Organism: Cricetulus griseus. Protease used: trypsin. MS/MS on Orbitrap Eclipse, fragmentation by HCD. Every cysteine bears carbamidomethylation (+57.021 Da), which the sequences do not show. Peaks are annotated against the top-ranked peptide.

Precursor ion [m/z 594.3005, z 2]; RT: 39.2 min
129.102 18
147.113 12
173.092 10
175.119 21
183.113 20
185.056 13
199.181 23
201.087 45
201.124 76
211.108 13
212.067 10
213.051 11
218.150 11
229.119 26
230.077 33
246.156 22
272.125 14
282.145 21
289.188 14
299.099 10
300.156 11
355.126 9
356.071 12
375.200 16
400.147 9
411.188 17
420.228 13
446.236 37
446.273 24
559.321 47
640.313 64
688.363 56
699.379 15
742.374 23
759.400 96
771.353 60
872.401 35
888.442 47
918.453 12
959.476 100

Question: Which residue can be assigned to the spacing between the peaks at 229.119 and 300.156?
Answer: Taking the difference yields 71.037, in agreement with alanine (A), residue mass 71.037.

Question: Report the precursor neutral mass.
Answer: 1186.586 Da, calculated as (m/z − 1.00728) × 2.

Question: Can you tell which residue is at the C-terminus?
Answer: Arginine (R)

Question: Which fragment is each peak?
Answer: 175.119 -> y(1), 246.156 -> y(2), 375.200 -> y(3), 446.236 -> y(4), 559.321 -> y(5), 688.363 -> y(6), 759.400 -> y(7), 888.442 -> y(8), 959.476 -> y(9), 229.119 -> b(2), 300.156 -> b(3), 211.108 -> b(2)-H2O, 282.145 -> b(3)-H2O, 411.188 -> b(4)-H2O, 201.124 -> a(2), 173.092 -> AE-CO internal, 201.087 -> AE internal, 272.125 -> AEA internal

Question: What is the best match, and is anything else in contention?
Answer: EVAEAELAEAR 0.99
Looks chimeric with: DNSTMGYMAAK (2+, m/z 594.76): 147.113 -> y(1), 218.150 -> y(2), 230.077 -> b(2), 289.188 -> y(3), 420.228 -> y(4), 640.313 -> y(6), 771.353 -> y(7), 872.401 -> y(8)